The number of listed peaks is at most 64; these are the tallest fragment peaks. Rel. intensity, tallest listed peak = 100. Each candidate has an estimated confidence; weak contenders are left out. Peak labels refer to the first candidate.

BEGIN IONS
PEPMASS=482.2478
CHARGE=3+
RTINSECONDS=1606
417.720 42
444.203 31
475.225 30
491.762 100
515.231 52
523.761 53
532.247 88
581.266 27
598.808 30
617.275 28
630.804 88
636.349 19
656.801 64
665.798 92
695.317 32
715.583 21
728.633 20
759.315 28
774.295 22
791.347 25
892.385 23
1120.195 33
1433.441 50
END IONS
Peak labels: {"417.720": "y7^2+", "475.225": "y8^2+ +D", "523.761": "y9^2+ +P", "581.266": "y10^2+ +D", "630.804": "y11^2+ +V", "598.808": "y11-64^2+"}
Candidates, best first:
* ALVDPDGAM[Oxidation]RDIR (0.90)
Modified residues: oxidation on M9
Theoretical neutral mass: 1443.7140 Da
Intensity explained: 27%
Neutral mass: 1443.722 Da
Order taken from the database: A1-L2, G7-R13

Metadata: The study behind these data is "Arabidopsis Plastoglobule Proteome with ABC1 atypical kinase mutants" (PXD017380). This sample is of Arabidopsis thaliana origin. Conditions of this sample: strain: Col-0; time: 2.5 weeks growth; medium: soil, 16 hour photoperiod. Proteolysis was carried out with trypsin. The data come from Q Exactive.